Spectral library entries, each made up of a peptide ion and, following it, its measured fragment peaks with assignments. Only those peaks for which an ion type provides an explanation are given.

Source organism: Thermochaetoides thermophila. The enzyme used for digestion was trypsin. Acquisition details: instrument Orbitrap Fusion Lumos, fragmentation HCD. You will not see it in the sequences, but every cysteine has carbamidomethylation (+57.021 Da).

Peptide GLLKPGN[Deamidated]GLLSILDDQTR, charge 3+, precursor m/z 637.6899
183.11 3 int. LS-H2O
201.12 8 int. LS
242.19 8 int. LK
276.17 4 y2
284.20 4 b3
404.22 16 y3
440.21 4 int. PGN[Deamidated]GL
517.31 4 b11-H2O++
519.25 23 y4
553.30 5 int. PGN[Deamidated]GLL
634.28 70 y5
681.39 10 b7
738.41 17 b8
747.36 100 y6
851.50 50 b9
860.45 21 y7
947.48 49 y8
964.58 10 b10
1033.60 27 b11-H2O
1051.61 15 b11
1164.70 7 b12
Assignment confidence: 0.95